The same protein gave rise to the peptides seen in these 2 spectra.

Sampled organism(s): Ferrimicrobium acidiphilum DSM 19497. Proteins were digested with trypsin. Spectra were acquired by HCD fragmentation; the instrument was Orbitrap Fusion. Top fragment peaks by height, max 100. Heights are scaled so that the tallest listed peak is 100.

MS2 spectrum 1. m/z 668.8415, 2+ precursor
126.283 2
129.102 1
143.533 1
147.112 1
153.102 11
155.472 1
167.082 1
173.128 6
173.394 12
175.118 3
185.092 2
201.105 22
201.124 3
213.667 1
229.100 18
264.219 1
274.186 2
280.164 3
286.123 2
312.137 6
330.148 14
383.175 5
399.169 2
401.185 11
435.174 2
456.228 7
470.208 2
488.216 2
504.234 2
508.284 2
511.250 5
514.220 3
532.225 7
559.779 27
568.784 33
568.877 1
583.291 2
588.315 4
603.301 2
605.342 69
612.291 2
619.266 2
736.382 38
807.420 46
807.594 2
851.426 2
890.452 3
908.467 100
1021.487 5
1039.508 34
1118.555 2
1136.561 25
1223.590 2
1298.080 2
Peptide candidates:
1) LSPMTAMPSFVR (99%)
Peak labels:
167.082  int SP-H2O
173.128  a2
175.118  y1
185.092  int SP
201.105  int PM-CO
201.124  b2
229.100  int PM
274.186  y2
280.164  b3-H2O
312.137  int PMT-H2O
330.148  int PMT
401.185  int PMTA
435.174  int MTAM
508.284  y4
511.250  y9-H2O++
532.225  int PMTAM
559.779  y10-H2O++
568.784  y10++
583.291  b6-H2O
588.315  y5-NH3
603.301  y11-H2O++
605.342  y5
736.382  y6
807.420  y7
890.452  y8-H2O
908.467  y8
1021.487  y9-H2O
1039.508  y9
1118.555  y10-H2O
1136.561  y10
1223.590  y11

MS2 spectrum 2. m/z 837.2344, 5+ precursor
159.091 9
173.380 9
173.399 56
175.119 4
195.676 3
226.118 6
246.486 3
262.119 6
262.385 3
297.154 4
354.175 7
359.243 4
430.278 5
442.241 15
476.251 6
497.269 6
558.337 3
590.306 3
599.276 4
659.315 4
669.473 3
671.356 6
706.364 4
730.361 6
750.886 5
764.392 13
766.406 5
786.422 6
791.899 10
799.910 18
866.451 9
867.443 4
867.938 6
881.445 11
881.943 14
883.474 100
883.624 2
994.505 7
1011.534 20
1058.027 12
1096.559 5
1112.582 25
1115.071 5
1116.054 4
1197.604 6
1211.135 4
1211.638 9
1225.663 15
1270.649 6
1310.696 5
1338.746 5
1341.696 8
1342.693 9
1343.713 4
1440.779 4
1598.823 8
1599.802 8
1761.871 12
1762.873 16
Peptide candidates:
1) FNLTPVAHNLYAWAYPGAAGILADSETLLTQPNNQAAIR (99%)
Peak labels:
159.091  imm(W)
175.119  y1
226.118  int QP
262.119  b2
297.154  int PGAA
354.175  int PGAAG
359.243  y3
430.278  y4
442.241  y8++
476.251  b4
558.337  y5
671.356  b12++
764.392  b13++
786.422  y7
799.910  b14++
866.451  y8-NH3
881.445  b15++
881.943  b15++ iso1
883.474  y8
994.505  b9
1011.534  y9
1058.027  b20++
1112.582  y10
1211.135  y24++
1211.638  y24++ iso1
1225.663  y11
1270.649  b11
1338.746  y12
1341.696  b12
1342.693  b12 iso1
1598.823  b14
1761.871  b15
1762.873  b15 iso1

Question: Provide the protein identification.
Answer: Uncharacterized protein (FEAC_24890, A0A0D8FRP0).

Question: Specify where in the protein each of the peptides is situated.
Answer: FNLTPVAHNLYAWAYPGAAGILADSETLLTQPNNQAAIR (130-168), LSPMTAMPSFVR (204-215).

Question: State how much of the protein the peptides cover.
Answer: The protein has 218 residues and they cover 51 of them (23%).